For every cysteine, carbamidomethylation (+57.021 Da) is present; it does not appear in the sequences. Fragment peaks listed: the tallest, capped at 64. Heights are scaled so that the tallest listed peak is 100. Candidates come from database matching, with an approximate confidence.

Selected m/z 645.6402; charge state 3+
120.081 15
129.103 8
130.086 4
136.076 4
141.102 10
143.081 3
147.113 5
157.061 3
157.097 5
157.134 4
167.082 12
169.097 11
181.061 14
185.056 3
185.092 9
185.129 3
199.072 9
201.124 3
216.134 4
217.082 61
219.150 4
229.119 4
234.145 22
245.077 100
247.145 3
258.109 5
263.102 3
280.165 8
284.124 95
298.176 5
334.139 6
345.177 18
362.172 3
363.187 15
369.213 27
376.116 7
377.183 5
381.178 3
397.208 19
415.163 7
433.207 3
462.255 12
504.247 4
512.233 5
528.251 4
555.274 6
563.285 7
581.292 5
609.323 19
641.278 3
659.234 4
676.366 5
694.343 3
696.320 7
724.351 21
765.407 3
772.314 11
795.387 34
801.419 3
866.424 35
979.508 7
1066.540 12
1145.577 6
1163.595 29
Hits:
1. DEMPADLPSLAADFVESK (prob. 0.99)
Precursor mass error: +0.4 ppm | Explained intensity: 90% | Cleavages seen: 14 of 17 | Species: Homo sapiens | Measured neutral mass: 1933.899 Da | Stretches of unproven order: D1-E2, P4-D6
Ions assigned: 120.081 -> imm. F, 129.103 -> y1-18, 130.086 -> y1-17, 141.102 -> PA-28 internal, 143.081 -> AA internal, 147.113 -> y1, 157.097 -> PS-28 internal, 157.134 -> LA-28 internal, 167.082 -> PS-18 internal, 169.097 -> PA internal, 185.092 -> PS internal, 185.129 -> LA internal, 201.124 -> SL internal, 216.134 -> y2-18, 217.082 -> a2, 219.150 -> FV-28 internal, 229.119 -> DL internal, 234.145 -> y2, 245.077 -> b2, 247.145 -> FV internal, 258.109 -> AAD internal, 263.102 -> DF internal, 280.165 -> LPS-18 internal, 284.124 -> PAD internal, 298.176 -> LPS internal, 334.139 -> ADF internal, 345.177 -> y3-18, 362.172 -> DFV internal, 363.187 -> y3, 369.213 -> PSLA internal, 376.116 -> b3, 397.208 -> PADL internal, 415.163 -> MPAD internal, 433.207 -> ADFV internal, 462.255 -> y4, 555.274 -> PSLAAD internal, 581.292 -> PADLPS internal, 609.323 -> y5, 659.234 -> b6, 724.351 -> y6, 772.314 -> b7, 795.387 -> y7, 866.424 -> y8, 979.508 -> y9, 1066.540 -> y10, 1145.577 -> y11-18, 1163.595 -> y11

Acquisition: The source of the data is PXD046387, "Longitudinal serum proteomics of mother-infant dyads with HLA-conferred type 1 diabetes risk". Source organism: Homo sapiens. Sample conditions: material: cord blood serum; clinical group: HLA-conferred type 1 diabetes risk; time: birth. Digestion: trypsin. Spectra were acquired by HCD fragmentation; the instrument was Q Exactive HF.